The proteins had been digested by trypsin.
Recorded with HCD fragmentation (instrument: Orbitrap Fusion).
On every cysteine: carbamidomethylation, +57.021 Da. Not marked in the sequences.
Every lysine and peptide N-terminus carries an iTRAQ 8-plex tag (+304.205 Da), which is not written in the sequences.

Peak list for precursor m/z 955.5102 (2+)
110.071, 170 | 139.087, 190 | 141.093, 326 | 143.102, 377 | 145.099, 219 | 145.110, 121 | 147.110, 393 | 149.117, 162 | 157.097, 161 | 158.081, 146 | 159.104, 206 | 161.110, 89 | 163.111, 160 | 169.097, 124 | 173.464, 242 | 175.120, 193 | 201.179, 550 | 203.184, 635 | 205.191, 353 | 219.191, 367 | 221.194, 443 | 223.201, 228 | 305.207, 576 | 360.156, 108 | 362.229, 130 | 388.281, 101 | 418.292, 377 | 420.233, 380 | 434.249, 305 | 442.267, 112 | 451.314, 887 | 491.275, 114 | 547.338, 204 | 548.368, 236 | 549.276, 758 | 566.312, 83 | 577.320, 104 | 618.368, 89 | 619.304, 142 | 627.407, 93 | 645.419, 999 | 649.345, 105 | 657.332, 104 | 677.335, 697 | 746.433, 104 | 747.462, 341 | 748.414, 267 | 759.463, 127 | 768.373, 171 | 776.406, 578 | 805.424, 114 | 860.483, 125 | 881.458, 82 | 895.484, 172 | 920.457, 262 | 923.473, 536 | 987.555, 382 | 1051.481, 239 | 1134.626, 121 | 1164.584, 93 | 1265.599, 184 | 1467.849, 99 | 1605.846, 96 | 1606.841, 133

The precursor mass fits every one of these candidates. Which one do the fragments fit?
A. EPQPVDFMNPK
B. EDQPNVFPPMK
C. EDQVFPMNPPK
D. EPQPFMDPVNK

Pick C, EDQVFPMNPPK. Ion matches (b and y): 3 for A, 4 for B, 12 for C and 2 for D.

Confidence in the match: very strong, 99%
Peaks accounted for:
mz,ion
451.314,y1
548.368,y2
645.419,y3
759.463,y4
987.555,y6
1134.626,y7
434.249,b1
549.276,b2
677.335,b3
776.406,b4
923.473,b5
1265.599,b8
627.407,y3-H2O
649.345,a3
748.414,a4